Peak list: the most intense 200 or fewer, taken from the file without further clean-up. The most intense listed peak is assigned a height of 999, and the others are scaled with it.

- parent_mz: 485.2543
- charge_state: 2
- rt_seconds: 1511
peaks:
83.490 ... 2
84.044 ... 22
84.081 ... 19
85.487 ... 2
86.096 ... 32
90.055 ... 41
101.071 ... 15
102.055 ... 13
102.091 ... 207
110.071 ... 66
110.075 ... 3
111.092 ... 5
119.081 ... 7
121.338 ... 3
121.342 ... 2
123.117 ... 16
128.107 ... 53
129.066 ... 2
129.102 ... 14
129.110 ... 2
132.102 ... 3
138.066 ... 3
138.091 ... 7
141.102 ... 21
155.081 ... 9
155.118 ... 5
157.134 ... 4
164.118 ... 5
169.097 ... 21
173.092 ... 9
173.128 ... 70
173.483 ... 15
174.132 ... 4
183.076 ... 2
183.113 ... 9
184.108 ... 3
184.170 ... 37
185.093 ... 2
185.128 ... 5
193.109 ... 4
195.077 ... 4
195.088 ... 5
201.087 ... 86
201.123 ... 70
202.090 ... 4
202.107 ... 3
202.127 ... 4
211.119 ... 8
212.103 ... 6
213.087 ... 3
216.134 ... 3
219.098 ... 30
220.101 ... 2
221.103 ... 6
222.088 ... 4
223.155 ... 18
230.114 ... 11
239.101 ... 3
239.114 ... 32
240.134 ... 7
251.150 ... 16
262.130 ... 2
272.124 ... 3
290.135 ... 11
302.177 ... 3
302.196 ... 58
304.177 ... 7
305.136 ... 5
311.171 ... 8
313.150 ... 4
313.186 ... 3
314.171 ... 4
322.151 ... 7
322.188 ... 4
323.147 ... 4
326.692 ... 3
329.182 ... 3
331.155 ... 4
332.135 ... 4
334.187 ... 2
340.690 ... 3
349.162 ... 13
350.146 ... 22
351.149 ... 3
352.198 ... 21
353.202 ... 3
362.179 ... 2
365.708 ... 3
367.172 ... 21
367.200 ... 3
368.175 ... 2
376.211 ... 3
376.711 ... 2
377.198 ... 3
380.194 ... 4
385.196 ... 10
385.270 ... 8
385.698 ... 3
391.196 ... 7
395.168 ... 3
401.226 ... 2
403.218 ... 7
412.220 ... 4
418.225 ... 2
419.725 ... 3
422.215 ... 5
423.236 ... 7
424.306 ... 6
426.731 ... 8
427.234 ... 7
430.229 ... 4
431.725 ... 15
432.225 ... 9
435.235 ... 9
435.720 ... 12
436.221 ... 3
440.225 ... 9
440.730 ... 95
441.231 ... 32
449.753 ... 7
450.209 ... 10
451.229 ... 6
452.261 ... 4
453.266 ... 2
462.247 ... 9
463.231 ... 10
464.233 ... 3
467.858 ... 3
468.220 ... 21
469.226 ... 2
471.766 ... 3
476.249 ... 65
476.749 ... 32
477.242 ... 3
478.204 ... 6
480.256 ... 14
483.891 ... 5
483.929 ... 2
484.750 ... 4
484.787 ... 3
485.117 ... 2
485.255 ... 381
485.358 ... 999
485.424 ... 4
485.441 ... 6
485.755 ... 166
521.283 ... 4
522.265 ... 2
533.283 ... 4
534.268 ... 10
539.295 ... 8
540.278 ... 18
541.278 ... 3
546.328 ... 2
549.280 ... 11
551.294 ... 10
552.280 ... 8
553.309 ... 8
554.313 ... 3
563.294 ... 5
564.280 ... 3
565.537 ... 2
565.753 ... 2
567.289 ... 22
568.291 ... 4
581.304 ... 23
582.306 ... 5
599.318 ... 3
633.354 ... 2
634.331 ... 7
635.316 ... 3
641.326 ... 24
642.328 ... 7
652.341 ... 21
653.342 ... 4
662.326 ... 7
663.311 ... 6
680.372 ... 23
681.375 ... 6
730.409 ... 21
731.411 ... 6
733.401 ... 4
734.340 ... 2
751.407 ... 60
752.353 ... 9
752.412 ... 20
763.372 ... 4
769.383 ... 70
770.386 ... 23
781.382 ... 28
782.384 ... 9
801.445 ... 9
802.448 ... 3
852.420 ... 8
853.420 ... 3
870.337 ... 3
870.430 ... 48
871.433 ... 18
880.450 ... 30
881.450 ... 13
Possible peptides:
1) VTQTHIAEA (prob. 99%)
Precursor mass error: +1.4 ppm
Cleavages seen: 8 of 8
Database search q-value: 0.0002
Observed mass: 968.494 Da
Assigned peaks: 84.044 immonium E-H2O, 86.096 immonium L/I, 90.055 y1, 101.071 immonium Q, 102.055 immonium E, 110.071 immonium H, 157.134 internal-IA-CO, 173.128 a2, 174.132 a2 isotope, 183.113 b2-H2O, 185.128 internal-IA, 201.087 y2-H2O, 201.123 b2, 202.090 y2-H2O isotope, 202.127 b2 isotope, 211.119 internal-TH-CO, 212.103 internal-TQ-H2O, 219.098 y2, 220.101 y2 isotope, 221.103 internal-TH-H2O, 223.155 internal-HI-CO, 230.114 internal-TQ, 239.114 internal-TH, 251.150 internal-HI, 272.124 y3-H2O, 290.135 y3, 311.171 b3-H2O, 314.171 internal-IAE, 322.188 internal-HIA, 329.182 b3, 334.187 internal-THI-H2O, 340.690 b6^2, 349.162 internal-QTH-H2O, 352.198 internal-THI, 353.202 internal-THI isotope, 367.172 internal-QTH, 367.200 b7-H2O^2, 368.175 internal-QTH isotope, 376.211 b7^2, 376.711 b7^2 isotope, 385.196 y7^2, 385.698 y7^2 isotope, 403.218 y4, 412.220 b4-H2O, 423.236 internal-THIA, 430.229 b4, 431.725 b8-H2O^2, 432.225 b8-H2O^2 isotope, 435.720 y8^2, 436.221 y8^2 isotope, 440.730 b8^2, 441.231 b8^2 isotope, 451.229 internal-HIAE, 468.220 internal-TQTH, 469.226 internal-TQTH isotope, 476.249 precursor-H2O^2, 476.749 precursor-H2O^2 isotope, 480.256 internal-QTHI, 485.255 precursor^2, 522.265 y5-H2O, 539.295 a5, 540.278 y5, 541.278 y5 isotope, 549.280 b5-H2O, 567.289 b5, 568.291 b5 isotope, 641.326 y6, 642.328 y6 isotope, 680.372 b6, 681.375 b6 isotope, 733.401 b7-H2O, 751.407 b7, 752.353 y7-NH3, 752.412 b7 isotope, 769.383 y7, 770.386 y7 isotope, 852.420 y8-H2O, 853.420 y8-H2O isotope, 870.430 y8, 871.433 y8 isotope, 880.450 b8, 881.450 b8 isotope

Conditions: The sample derives from Homo sapiens. Recorded for this sample: run type: fraction series; strain: SK-N-MC expressing HLA-A*02:01; material: cells; health: Ewing sarcoma; treatment: interferon gamma; dose: 100 IU/mL; time: 24 h; extract: HLA class I peptides (bb7.2 immunoprecipitation); fraction: 9. Digestion: none; peptides measured without protease treatment. Instrument: Orbitrap Fusion, HCD.